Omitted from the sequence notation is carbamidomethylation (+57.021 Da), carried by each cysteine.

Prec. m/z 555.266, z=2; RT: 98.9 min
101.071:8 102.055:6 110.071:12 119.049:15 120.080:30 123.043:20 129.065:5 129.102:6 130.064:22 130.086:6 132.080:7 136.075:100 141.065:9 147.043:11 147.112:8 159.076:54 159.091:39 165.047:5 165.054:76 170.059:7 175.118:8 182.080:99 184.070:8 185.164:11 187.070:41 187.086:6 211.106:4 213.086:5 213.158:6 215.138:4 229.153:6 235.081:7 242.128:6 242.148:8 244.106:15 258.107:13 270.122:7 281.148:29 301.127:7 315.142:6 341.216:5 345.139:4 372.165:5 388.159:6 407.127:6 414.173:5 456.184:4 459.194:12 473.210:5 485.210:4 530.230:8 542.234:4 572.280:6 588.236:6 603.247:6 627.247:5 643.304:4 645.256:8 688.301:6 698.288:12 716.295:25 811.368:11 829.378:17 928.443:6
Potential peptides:
1. DAASGWGAIVY, 0.99
Molecular formula: C51H72N12O16
Share of listed intensity explained: 60%
Neutral mass: 1108.517 Da
Residues the ladder does not order: D1-A2, G5-W6
Peak labels: 101.071 (int. GA-CO); 129.065 (int. GA); 136.075 (immonium Y); 159.076 (a2); 159.091 (immonium W); 182.080 (y1); 185.164 (int. IV-CO); 187.070 (b2); 213.158 (int. IV); 242.148 (int. GAI); 244.106 (int. GW); 258.107 (b3); 281.148 (y2); 301.127 (int. GWG); 315.142 (int. WGA); 341.216 (int. GAIV); 345.139 (b4); 372.165 (int. GWGA); 388.159 (int. SGWG); 588.236 (b6); 627.247 (b7-H2O); 645.256 (b7); 688.301 (a8); 698.288 (b8-H2O); 716.295 (b8); 811.368 (b9-H2O); 829.378 (b9); 928.443 (b10)

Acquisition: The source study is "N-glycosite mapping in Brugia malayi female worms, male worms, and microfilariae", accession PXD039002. The sample was obtained from Brugia malayi. The study maps N-linked glycosylation sites across the proteome of the filarial parasite Brugia malayi at three host stages: adult female worms, adult male worms and microfilariae. Tryptic peptides were deglycosylated with PNGase F in 18O water, either without enrichment (total) or after Fbs1-GYR enrichment of N-glycopeptides. Each stage sample was a pooled lysate analysed in technical triplicate. Sample conditions: material: microfilariae; time: microfilariae; treatment: PNGase F deglycosylation in 18O water; extract: total tryptic peptides (no enrichment). Proteins were subjected to digestion with trypsin. These are HCD spectra acquired on Q Exactive.